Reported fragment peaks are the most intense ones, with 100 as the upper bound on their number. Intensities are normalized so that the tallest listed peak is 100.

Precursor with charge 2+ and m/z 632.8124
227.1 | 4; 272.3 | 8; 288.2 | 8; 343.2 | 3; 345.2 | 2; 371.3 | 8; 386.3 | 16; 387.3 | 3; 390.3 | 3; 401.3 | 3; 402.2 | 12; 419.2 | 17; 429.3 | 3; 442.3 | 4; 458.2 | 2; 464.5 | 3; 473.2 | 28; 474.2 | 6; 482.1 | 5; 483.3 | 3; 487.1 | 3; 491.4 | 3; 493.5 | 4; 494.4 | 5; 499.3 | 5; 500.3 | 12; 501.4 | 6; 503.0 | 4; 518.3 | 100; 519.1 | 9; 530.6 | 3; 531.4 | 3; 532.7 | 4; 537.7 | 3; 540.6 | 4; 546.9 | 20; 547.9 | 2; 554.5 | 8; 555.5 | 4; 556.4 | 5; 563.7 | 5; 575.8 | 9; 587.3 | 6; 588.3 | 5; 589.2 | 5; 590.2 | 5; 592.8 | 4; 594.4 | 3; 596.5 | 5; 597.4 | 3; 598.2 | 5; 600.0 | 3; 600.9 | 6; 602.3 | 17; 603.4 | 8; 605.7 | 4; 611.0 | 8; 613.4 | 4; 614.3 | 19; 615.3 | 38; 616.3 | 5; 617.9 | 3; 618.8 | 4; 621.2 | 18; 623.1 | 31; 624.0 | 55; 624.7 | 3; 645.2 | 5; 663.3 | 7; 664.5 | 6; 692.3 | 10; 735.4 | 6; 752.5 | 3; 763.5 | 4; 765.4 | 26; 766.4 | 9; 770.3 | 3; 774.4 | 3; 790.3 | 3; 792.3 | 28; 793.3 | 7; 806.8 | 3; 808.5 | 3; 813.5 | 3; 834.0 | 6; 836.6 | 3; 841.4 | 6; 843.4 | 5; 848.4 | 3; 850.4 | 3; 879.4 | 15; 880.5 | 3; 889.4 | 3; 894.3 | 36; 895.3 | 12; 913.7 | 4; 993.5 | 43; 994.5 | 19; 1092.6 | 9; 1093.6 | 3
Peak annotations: b3 272.3, a4 343.2, b4 371.3, y3 386.3, y3 M+1 387.3, y4 473.2, y4 M+1 474.2, b5 500.3, y9(2+) 546.9, y5 602.3, y5 M+1 603.4, prec-18(2+) 624.0, b6 663.3, y6 765.4, y6 M+1 766.4, b7-18 774.4, b7 792.3, b7 M+1 793.3, b8 879.4, b8 M+1 880.5, y7 894.3, y7 M+1 895.3, y8 993.5, y8 M+1 994.5, y9 1092.6, y9 M+1 1093.6
Leading candidate: TAVVEYESPNR (confidence 99%)
Mods: none
Molecular formula: C54H85N15O20
Calculated monoisotopic mass: 1263.6095 Da
Precursor mass error: +0.6 ppm
Explained intensity: 44%
From protein: Elongation factor Tu (KP509_10G078000, A0A8T2TYX6)
Protein positions: 134-144
Neutral mass: 1263.610 Da

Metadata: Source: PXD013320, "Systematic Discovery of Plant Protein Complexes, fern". The sample is from Ceratopteris richardii. Digestion: trypsin. Acquisition instrument: Orbitrap Fusion. Fragment tolerance: 0.5 m/z.